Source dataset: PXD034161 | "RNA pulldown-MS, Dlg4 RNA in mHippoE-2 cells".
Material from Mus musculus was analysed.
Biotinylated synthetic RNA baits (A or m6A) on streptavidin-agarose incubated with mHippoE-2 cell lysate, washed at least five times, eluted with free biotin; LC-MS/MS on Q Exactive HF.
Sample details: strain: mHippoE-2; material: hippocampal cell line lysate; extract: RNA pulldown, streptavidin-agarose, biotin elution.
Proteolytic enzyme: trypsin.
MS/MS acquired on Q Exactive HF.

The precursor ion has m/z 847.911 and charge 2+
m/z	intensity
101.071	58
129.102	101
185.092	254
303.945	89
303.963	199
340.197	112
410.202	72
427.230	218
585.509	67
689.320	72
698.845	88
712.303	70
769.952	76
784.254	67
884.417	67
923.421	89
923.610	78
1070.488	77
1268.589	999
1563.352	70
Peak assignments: 185.092 b2, 340.197 int. PNK, 410.202 b4-17, 427.230 b4, 689.320 y6, 698.845 y12^2, 923.421 y8, 1070.488 y9, 1268.589 y11
Ranked matches:
1) SPNKPTFAYPESNSR | 90%
Modifications: none | Formula: C74H111N21O25 | Monoisotopic mass: 1693.8060 Da | Cleavages seen: 6 of 14 | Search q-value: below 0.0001 | From protein: Centrosomal protein of 57 kDa (Cep57, Q8CEE0) | Position in protein: 53-67 | Neutral mass: 1693.807 Da | Residues whose order the peaks leave open: S1-P2, P5-T6, A8-Y9, P10-R15